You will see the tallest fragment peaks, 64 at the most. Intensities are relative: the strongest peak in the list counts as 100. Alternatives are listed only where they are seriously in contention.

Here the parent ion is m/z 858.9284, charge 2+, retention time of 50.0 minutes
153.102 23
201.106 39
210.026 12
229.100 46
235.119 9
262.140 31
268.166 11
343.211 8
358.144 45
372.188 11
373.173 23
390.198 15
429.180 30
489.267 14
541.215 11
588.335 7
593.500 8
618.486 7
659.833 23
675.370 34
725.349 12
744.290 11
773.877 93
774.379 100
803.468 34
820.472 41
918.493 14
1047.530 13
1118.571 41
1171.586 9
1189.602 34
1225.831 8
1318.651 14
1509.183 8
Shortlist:
1) GLPMEAAEDKSVVQDK (near certain, 99%)
Theoretical neutral mass: 1715.8400 Da
Mass error: +1.3 ppm
Backbone bonds with an ion: 13 of 15
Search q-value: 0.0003
Precursor neutral mass: 1715.842 Da
Residues the ladder does not order: G1-L2, D15-K16
Peak identities: 774.379: y14^2 isotope | 773.877: y14^2 | 229.100: int. PM | 358.144: int. PME | 1118.571: y10 | 201.106: int. PM-28 | 675.370: y6 | 803.468: y7 | 1189.602: y11 | 262.140: y2 | 429.180: int. PMEA | 373.173: y3-17 | 659.833: y12^2 | 153.102: b2-18 | 390.198: y3 | 918.493: y8 | 1318.651: y12 | 489.267: y4 | 1047.530: y9 | 725.349: y13^2 | 372.188: y3-18 | 268.166: b3 | 1171.586: y11-18 | 588.335: y5

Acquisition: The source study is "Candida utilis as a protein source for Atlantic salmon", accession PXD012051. Species sampled: Salmo salar. The sample was digested using trypsin. The instrument in this experiment was Q Exactive.